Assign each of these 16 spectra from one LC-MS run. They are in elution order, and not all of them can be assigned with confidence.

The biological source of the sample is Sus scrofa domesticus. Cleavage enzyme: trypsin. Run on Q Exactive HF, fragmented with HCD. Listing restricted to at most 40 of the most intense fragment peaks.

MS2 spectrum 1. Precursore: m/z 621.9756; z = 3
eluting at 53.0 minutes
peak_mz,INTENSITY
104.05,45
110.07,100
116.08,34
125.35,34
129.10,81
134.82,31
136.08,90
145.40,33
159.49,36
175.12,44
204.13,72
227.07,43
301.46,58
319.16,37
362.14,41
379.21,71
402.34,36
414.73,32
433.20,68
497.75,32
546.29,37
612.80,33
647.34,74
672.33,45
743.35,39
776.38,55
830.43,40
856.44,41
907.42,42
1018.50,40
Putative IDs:
* ERKEEIATMETINN[Deamidated]GK: 0.98
Precursor mass error: +0.3 ppm | Backbone bonds with an ion: 8 of 15 | Organism: Sus scrofa
Fragment matches: 204.13 -> y(2) +GK; 319.16 -> y(3) +N[Deamidated]; 433.20 -> y(4) +N; 546.29 -> y(5) +I; 647.34 -> y(6) +T; 776.38 -> y(7) +E; 907.42 -> y(8) +M; 672.33 -> b(5); 129.10 -> y(1)-H2O; 362.14 -> TME internal; 104.05 -> imm M

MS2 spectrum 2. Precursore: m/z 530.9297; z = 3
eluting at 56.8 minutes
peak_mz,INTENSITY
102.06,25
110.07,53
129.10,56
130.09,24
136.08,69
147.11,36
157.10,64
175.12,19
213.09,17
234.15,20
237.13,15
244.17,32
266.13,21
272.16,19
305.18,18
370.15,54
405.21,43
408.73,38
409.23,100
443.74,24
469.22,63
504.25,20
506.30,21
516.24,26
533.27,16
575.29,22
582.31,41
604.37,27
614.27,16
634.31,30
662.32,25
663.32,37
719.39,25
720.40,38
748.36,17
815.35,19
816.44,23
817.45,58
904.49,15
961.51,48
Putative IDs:
* TMHVLPYNTQGNSK picked at isotope +1: 0.99
Backbone bonds with an ion: 9 of 13
Fragment matches: 147.11 -> y(1) +K; 234.15 -> y(2) +S; 405.21 -> y(4) +GN; 533.27 -> y(5) +Q; 634.31 -> y(6) +T; 748.36 -> y(7) +N; 370.15 -> b(3) +TMH; 469.22 -> b(4) +V; 582.31 -> b(5) +L; 129.10 -> y(1)-H2O; 130.09 -> y(1)-NH3; 516.24 -> y(5)-NH3; 110.07 -> imm H; 136.08 -> imm Y

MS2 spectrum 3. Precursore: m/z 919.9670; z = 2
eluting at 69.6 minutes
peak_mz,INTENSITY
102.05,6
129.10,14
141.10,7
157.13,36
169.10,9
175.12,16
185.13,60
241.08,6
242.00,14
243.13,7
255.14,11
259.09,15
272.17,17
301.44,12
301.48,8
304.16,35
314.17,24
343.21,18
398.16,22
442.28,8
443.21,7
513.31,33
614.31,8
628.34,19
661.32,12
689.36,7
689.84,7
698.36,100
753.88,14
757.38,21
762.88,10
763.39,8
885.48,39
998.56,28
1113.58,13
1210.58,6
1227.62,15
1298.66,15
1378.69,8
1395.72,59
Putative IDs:
* ALEEPANDIKEDAVAPR picked at isotope +1: 0.99
Backbone bonds with an ion: 15 of 16
Fragment matches: 175.12 -> y(1) +R; 272.17 -> y(2) +P; 343.21 -> y(3) +A; 442.28 -> y(4) +V; 513.31 -> y(5) +A; 628.34 -> y(6) +D; 757.38 -> y(7) +E; 885.48 -> y(8) +K; 998.56 -> y(9) +I; 1113.58 -> y(10) +D; 1227.62 -> y(11) +N; 614.31 -> y(11)^2; 1298.66 -> y(12) +A; 1395.72 -> y(13) +P; 698.36 -> y(13)^2; 762.88 -> y(14)^2 +E; 185.13 -> b(2) +AL; 314.17 -> b(3) +E; 443.21 -> b(4) +E; 1210.58 -> b(11); 255.14 -> y(2)-NH3; 1378.69 -> y(13)-NH3; 689.36 -> y(13)-H2O^2; 689.84 -> y(13)-NH3^2; 753.88 -> y(14)-H2O^2; 157.13 -> a(2); 141.10 -> PA-CO internal; 169.10 -> PA internal; 241.08 -> EE-H2O internal; 243.13 -> LE internal; 259.09 -> EE internal; 102.05 -> imm E

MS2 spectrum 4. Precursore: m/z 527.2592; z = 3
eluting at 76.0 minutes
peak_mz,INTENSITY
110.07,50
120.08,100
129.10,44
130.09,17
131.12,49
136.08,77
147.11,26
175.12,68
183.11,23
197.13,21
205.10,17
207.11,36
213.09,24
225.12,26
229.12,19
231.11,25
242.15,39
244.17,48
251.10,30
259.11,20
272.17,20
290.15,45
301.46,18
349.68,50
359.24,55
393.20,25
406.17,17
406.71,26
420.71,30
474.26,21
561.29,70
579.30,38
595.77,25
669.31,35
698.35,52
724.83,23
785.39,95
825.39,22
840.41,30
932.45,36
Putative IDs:
* IQFGNSFSHSDALR picked at isotope +1: 0.99
Backbone bonds with an ion: 9 of 13 | Organism: Sus scrofa
Fragment matches: 175.12 -> y(1) +R; 359.24 -> y(3) +AL; 474.26 -> y(4) +D; 561.29 -> y(5) +S; 698.35 -> y(6) +H; 349.68 -> y(6)^2; 785.39 -> y(7) +S; 393.20 -> y(7)^2; 932.45 -> y(8) +F; 595.77 -> y(11)^2 +GNS; 669.31 -> y(12)^2 +F; 242.15 -> b(2) +IQ; 724.83 -> y(13)-NH3^2; 225.12 -> b(2)-NH3; 205.10 -> FG internal; 406.17 -> FGNS internal; 110.07 -> imm H; 120.08 -> imm F

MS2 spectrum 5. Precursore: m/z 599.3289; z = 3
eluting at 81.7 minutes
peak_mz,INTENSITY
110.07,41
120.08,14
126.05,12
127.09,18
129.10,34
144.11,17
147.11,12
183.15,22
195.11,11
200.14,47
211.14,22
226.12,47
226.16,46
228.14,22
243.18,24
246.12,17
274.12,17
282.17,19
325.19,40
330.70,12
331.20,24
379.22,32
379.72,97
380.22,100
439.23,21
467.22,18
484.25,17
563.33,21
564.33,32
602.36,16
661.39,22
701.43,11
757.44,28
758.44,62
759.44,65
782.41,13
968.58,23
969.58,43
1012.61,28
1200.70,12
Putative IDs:
* SNKGELTALVHQLQEK picked at isotope +1: 0.40
Fragment matches: 147.11 -> y(1) +K; 782.41 -> y(6); 129.10 -> y(1)-H2O; 110.07 -> imm H

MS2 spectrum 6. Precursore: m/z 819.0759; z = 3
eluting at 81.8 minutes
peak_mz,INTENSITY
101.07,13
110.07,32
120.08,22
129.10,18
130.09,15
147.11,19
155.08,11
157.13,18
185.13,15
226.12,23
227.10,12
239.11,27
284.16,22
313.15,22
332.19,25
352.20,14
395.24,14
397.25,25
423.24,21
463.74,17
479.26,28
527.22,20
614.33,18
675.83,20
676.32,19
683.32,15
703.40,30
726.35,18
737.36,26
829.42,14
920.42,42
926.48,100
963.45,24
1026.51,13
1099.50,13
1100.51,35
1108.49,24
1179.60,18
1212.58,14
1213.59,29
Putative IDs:
* SSHQSPLPEPQSPGVPGASPC[Carbamidomethyl]LPK picked at isotope +1: 0.90
Backbone bonds with an ion: 7 of 23
Fragment matches: 147.11 -> y(1) +K; 614.33 -> y(5); 829.42 -> y(8) +GAS; 926.48 -> y(9) +P; 463.74 -> y(9)^2; 527.22 -> b(5); 737.36 -> b(7) +PL; 963.45 -> b(9) +PE; 129.10 -> y(1)-H2O; 130.09 -> y(1)-NH3; 226.12 -> PGA internal; 313.15 -> QSP internal; 479.26 -> PGVPGA internal; 101.07 -> imm Q; 110.07 -> imm H

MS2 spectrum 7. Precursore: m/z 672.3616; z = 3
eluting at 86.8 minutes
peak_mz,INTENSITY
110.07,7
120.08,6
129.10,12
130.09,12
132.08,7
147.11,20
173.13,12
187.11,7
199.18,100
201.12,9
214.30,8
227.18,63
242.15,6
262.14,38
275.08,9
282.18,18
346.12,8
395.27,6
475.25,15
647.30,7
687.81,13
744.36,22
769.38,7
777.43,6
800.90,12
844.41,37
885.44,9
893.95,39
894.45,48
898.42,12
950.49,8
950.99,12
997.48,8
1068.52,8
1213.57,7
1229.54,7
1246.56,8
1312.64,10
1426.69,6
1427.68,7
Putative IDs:
* ILVSLLQANREEGDNVDK picked at isotope +2: 0.99
Backbone bonds with an ion: 11 of 17
Fragment matches: 147.11 -> y(1) +K; 262.14 -> y(2) +D; 475.25 -> y(4) +NV; 647.30 -> y(6) +GD; 1246.56 -> y(11); 687.81 -> y(12)^2 +Q; 744.36 -> y(13)^2 +L; 800.90 -> y(14)^2 +L; 844.41 -> y(15)^2 +S; 893.95 -> y(16)^2 +V; 950.49 -> y(17)^2 +L; 227.18 -> b(2) +IL; 129.10 -> y(1)-H2O; 130.09 -> y(1)-NH3; 1229.54 -> y(11)-NH3; 885.44 -> y(16)-NH3^2; 395.27 -> b(4)-H2O; 199.18 -> a(2); 173.13 -> SL-CO internal; 187.11 -> VS internal; 201.12 -> SL internal; 242.15 -> LQ internal; 894.45 -> y(16)^2 13C; 950.99 -> y(17)^2 13C

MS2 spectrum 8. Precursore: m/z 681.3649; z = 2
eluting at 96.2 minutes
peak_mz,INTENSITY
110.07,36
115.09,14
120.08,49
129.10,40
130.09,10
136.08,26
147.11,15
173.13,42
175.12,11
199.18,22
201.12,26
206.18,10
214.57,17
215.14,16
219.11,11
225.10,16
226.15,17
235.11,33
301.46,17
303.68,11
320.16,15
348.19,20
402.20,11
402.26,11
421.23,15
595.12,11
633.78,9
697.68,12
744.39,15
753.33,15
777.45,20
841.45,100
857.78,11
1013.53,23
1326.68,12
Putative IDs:
* SIFATPAAELANR picked at isotope +1: 0.80
Fragment matches: 175.12 -> y(1) +R; 744.39 -> y(7); 841.45 -> y(8) +P; 421.23 -> y(8)^2; 1013.53 -> y(10) +AT; 201.12 -> b(2) +SI; 348.19 -> b(3) +F; 173.13 -> a(2); 219.11 -> FA internal; 320.16 -> FAT internal; 120.08 -> imm F

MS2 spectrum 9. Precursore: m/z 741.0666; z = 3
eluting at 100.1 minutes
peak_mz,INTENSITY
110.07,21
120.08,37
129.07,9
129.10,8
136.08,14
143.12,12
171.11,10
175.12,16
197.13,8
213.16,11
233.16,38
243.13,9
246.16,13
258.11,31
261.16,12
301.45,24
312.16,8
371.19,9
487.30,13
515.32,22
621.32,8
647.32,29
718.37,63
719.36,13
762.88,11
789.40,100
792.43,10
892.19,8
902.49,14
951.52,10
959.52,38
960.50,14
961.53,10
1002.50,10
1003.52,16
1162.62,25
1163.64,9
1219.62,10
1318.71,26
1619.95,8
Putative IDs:
* AGEIVLIHGASGGVGIAAC[Carbamidomethyl]QIAR picked at isotope +1: 0.99
Backbone bonds with an ion: 14 of 22 | Organism: Sus scrofa
Fragment matches: 175.12 -> y(1) +R; 246.16 -> y(2) +A; 487.30 -> y(4) +QI; 647.32 -> y(5) +C[Carbamidomethyl]; 718.37 -> y(6) +A; 789.40 -> y(7) +A; 902.49 -> y(8) +I; 959.52 -> y(9) +G; 762.88 -> y(16)^2; 129.07 -> b(2) +AG; 258.11 -> b(3) +E; 371.19 -> b(4) +I; 961.53 -> b(10); 1162.62 -> b(13) +SGG; 1318.71 -> b(15) +VG; 621.32 -> y(13)-H2O^2; 143.12 -> GI-CO internal; 171.11 -> GI internal; 213.16 -> IV internal; 243.13 -> EI internal; 110.07 -> imm H

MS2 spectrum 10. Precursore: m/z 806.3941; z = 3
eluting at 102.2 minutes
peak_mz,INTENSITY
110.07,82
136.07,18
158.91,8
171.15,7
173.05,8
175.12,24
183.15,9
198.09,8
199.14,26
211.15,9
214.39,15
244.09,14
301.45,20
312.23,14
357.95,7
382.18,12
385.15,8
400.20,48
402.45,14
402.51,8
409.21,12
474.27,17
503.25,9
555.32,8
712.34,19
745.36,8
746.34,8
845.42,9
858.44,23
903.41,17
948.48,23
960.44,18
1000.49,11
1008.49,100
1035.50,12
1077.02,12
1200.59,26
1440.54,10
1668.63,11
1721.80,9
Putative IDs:
* YVHPLTEEAIQEMERDGLER picked at isotope +2: 0.90
Backbone bonds with an ion: 5 of 19 | Organism: Sus scrofa
Fragment matches: 175.12 -> y(1) +R; 474.27 -> y(4) +GLE; 903.41 -> y(15)^2; 1008.49 -> y(17)^2 +PL; 1077.02 -> y(18)^2 +H; 400.20 -> b(3) +YVH; 382.18 -> b(3)-H2O; 173.05 -> DG internal; 183.15 -> PL-CO internal; 211.15 -> PL internal; 110.07 -> imm H; 136.07 -> imm Y

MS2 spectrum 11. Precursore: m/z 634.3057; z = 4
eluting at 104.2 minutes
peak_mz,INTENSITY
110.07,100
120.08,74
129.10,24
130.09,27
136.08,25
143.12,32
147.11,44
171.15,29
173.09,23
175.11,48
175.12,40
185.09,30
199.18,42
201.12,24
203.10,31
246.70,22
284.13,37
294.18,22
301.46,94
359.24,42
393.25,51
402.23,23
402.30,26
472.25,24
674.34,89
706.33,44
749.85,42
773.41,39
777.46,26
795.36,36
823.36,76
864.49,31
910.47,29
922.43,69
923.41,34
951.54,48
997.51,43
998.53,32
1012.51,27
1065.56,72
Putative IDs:
* AEEIHENVISPADMSHVAEDALR picked at isotope +1: 0.90
Backbone bonds with an ion: 10 of 22
Fragment matches: 175.12 -> y(1) +R; 359.24 -> y(3) +AL; 674.34 -> y(6) +AED; 773.41 -> y(7) +V; 910.47 -> y(8) +H; 997.51 -> y(9) +S; 706.33 -> y(13)^2; 749.85 -> y(14)^2 +S; 823.36 -> b(7); 922.43 -> b(8) +V; 173.09 -> a(2); 795.36 -> a(7); 284.13 -> PAD internal; 110.07 -> imm H

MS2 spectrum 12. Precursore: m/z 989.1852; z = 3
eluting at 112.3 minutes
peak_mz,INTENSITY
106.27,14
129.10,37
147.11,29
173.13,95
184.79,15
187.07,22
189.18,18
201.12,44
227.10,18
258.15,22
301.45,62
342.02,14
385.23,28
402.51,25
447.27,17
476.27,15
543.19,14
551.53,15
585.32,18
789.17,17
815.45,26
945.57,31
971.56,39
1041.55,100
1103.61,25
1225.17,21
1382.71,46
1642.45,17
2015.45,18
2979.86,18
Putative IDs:
* SLGEEDQVTLRPLEEVKPEPLESLEK picked at isotope +1: 0.90
Backbone bonds with an ion: 9 of 25
Fragment matches: 147.11 -> y(1) +K; 476.27 -> y(4) +SLE; 815.45 -> y(7) +PLE; 1041.55 -> y(9) +PE; 585.32 -> y(10)^2 +K; 1103.61 -> y(19)^2; 1225.17 -> y(21)^2 +DQ; 1382.71 -> y(24)^2 +GEE; 201.12 -> b(2) +SL; 258.15 -> b(3) +G; 129.10 -> y(1)-H2O; 173.13 -> a(2); 187.07 -> GE internal; 227.10 -> PE internal

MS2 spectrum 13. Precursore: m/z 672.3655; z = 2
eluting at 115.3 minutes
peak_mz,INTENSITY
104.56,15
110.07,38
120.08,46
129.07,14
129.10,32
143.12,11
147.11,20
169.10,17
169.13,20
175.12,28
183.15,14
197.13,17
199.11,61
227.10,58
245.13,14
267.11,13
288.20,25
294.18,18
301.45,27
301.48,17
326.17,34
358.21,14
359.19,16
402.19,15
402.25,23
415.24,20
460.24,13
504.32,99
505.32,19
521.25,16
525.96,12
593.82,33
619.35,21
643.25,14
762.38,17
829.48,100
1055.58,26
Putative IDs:
* SSIPEPIDPLFK picked at isotope +1: 0.99
Backbone bonds with an ion: 6 of 11
Fragment matches: 147.11 -> y(1) +K; 294.18 -> y(2) +F; 504.32 -> y(4) +PL; 619.35 -> y(5) +D; 829.48 -> y(7) +PI; 415.24 -> y(7)^2; 1055.58 -> y(9) +PE; 129.10 -> y(1)-H2O; 326.17 -> PID internal; 358.21 -> PLF internal; 120.08 -> imm F

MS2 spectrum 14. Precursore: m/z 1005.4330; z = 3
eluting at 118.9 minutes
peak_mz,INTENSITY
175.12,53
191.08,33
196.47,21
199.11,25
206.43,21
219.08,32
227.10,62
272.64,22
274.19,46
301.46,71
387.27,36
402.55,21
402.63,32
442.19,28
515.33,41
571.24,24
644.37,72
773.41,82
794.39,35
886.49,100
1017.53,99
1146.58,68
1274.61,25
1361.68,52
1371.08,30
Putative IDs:
* SMLC[Carbamidomethyl]EDETTDENPESQEMLEEQLVR picked at isotope +2: 0.95
Backbone bonds with an ion: 12 of 24
Fragment matches: 175.12 -> y(1) +R; 274.19 -> y(2) +V; 387.27 -> y(3) +L; 515.33 -> y(4) +Q; 644.37 -> y(5) +E; 773.41 -> y(6) +E; 886.49 -> y(7) +L; 1017.53 -> y(8) +M; 1146.58 -> y(9) +E; 1361.68 -> y(11) +SQ; 794.39 -> y(13)^2 +PE; 219.08 -> b(2) +SM; 191.08 -> a(2); 199.11 -> PE-CO internal; 227.10 -> PE internal; 442.19 -> PESQ internal; 571.24 -> PESQE internal

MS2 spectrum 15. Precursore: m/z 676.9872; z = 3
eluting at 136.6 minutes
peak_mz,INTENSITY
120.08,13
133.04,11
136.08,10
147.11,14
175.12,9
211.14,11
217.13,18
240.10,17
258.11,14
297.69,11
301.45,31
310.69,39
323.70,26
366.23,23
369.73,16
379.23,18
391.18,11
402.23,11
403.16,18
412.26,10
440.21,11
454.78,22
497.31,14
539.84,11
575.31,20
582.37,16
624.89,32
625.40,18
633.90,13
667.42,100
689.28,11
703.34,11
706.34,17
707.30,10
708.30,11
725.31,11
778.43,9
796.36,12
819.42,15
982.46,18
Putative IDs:
* EQGTQYLVC[Carbamidomethyl]EIMLADEK picked at isotope +2: 0.90
Backbone bonds with an ion: 7 of 16
Fragment matches: 147.11 -> y(1) +K; 391.18 -> y(3) +DE; 575.31 -> y(5) +LA; 706.34 -> y(6) +M; 819.42 -> y(7) +I; 258.11 -> b(2) +EQ; 707.30 -> b(6); 240.10 -> b(2)-H2O; 689.28 -> b(6)-H2O; 133.04 -> imm C(cam); 136.08 -> imm Y; 708.30 -> b(6) 13C

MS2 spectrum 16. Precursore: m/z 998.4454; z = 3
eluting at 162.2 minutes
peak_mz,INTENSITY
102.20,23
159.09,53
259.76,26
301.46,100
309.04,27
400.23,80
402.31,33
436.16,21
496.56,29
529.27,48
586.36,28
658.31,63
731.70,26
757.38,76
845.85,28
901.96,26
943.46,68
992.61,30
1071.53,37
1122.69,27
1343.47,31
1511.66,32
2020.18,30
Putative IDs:
* GFSWLSPDDVGESESDTLQWVEEPQR: 0.60
Fragment matches: 400.23 -> y(3) +PQR; 529.27 -> y(4) +E; 658.31 -> y(5) +E; 757.38 -> y(6) +V; 943.46 -> y(7) +W; 1071.53 -> y(8) +Q; 159.09 -> imm W